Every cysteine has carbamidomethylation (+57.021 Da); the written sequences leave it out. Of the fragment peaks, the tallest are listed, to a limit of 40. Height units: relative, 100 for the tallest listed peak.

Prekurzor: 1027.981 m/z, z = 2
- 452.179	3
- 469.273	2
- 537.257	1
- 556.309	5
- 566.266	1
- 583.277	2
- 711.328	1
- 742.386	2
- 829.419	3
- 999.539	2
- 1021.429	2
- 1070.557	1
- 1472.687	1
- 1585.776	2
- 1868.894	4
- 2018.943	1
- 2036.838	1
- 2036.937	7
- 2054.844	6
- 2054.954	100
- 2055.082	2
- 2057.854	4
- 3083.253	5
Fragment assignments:
- 469.273: y4
- 556.309: y5
- 742.386: y6
- 829.419: y7
- 1070.557: y10
- 1472.687: y13
- 1585.776: y14
- 1868.894: y17
- 583.277: b6
- 711.328: b7
- 452.179: b5-H2O
- 2054.954: precursor
First choice: EGPGEIQCNAGLSWSPQPK
Probability: 99%
Molecular formula: C88H135N25O30S; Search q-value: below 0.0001

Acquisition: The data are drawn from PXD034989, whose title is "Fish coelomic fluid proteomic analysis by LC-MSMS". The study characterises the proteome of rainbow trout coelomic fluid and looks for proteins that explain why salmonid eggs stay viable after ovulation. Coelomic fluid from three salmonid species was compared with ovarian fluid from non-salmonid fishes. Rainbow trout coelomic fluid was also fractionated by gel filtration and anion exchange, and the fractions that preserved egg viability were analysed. Proteolysis was carried out with trypsin. Note that the instrument was timsTOF Pro.